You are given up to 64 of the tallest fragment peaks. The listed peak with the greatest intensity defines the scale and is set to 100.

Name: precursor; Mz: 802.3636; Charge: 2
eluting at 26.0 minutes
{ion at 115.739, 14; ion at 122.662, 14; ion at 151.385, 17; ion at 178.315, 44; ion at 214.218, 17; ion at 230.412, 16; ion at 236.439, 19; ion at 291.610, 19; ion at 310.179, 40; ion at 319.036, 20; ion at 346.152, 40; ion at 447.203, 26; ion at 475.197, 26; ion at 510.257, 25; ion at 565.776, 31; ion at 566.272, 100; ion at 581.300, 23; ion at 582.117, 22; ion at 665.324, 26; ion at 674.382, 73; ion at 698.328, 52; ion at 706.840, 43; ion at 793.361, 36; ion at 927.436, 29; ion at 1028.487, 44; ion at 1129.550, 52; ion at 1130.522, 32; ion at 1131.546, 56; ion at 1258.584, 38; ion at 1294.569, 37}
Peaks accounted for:
310.179: y2 +YK
510.257: y4 +AE
581.300: y5 +A
927.436: y9
1028.487: y10 +T
1129.550: y11 +T
1258.584: y12 +E
698.328: y13²⁺ +H
346.152: b3 +[-17.0265]-QPH
475.197: b4 +E
1294.569: b13
447.203: a4
793.361: precursor-H2O²⁺
Peptide: [-17.0265]-QPHETTSSTAAAEYK - 99%
Modifications: cyclisation to pyroglutamate on the N-terminus; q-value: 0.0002; Protein match: Small subunit of acetolactate synthase-domain containing protein (FGENESH: predicted gene_11.97, A0A0K3CMP7); Protein positions: 51-65; Neutral mass: 1602.713 Da

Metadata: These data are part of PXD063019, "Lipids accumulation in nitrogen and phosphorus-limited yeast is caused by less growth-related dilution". Species in the dataset: Yarrowia lipolytica and Rhodotorula toruloides. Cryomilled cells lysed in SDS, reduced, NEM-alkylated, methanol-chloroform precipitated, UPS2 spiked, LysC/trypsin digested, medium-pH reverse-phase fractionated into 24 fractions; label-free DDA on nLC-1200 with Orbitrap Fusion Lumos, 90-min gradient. The protein sample was treated with trypsin for digestion. The data were collected using HCD fragmentation.